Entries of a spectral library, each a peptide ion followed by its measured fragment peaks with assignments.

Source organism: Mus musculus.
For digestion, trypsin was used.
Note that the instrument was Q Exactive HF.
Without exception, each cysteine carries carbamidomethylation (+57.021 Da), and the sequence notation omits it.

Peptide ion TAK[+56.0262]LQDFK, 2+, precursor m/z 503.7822
140.107|100  145.097|97(a2)  84.081|67(immonium K-NH3)  294.181|60(y2)  650.350|51(y5)  357.217|32(b3)
129.102|31(y1-H2O)  147.113|28(y1)  834.472|25(y6)  74.061|24(a1)  173.092|23(b2)  409.208|21(y3)
537.267|20(y4)  520.241|19(y4-NH3)  270.218|18(internal K[+56.0262]L-CO)  157.134|18  130.086|15(y1-NH3)  120.081|15(immonium F)
298.212|15(internal K[+56.0262]L)  101.071|15(immonium Q)  541.299|14(internal K[+56.0262]LQD)  256.165|13(internal AK[+56.0262])  86.097|13(immonium L/I)  84.045|11(immonium Q-NH3)
519.255|10(y4-H2O)  357.174|10(internal LQD)  339.203|9(b3-H2O)  212.403|9  207.112|9  126.092|7
242.150|7(internal LQ)  426.271|7(internal K[+56.0262]LQ)  417.740|7(y6++)  276.171|6(y2-H2O)  299.060|6  70.066|6
244.092|5(internal QD)  127.087|5  87.044|4  213.123|4  369.249|4(internal AK[+56.0262]L)  89.060|4
905.510|4(y7)  110.071|4  660.368|4  416.297|4  391.160|4(internal QDF)  190.120|4
239.140|3  235.108|3  344.977|3  453.257|3(y7++)  149.045|3  167.055|3
615.310|3  773.453|3  116.070|3  72.081|3  100.076|3  103.039|3
476.250|2  133.086|2  155.070|2  226.081|2
Confidence: probable, 90%

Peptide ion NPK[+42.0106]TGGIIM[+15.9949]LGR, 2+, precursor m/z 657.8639
126.092|100(immonium K(ac)-NH3)  869.521|70(y9-CH4SO)  933.511|69(y9)  832.462|52(y8)  768.475|50(y8-CH4SO)  110.072|49
353.157|39  365.183|36(b3-NH3)  268.166|31  382.209|29(b3)  600.840|27(y11++)  347.171|26
136.075|25  348.156|25  120.081|23  605.345|20(y5)  304.148|19  232.141|16(y2)
775.446|16(y7)  492.262|14(y4)  175.118|14(y1)  129.102|14  1039.634|14  747.562|12
569.342|11  592.331|11(y11-NH3++)  104.779|11  143.118|10(immonium K(ac))  240.168|10  270.043|9
470.541|9  113.595|9  148.121|9
Confidence: secure, 99%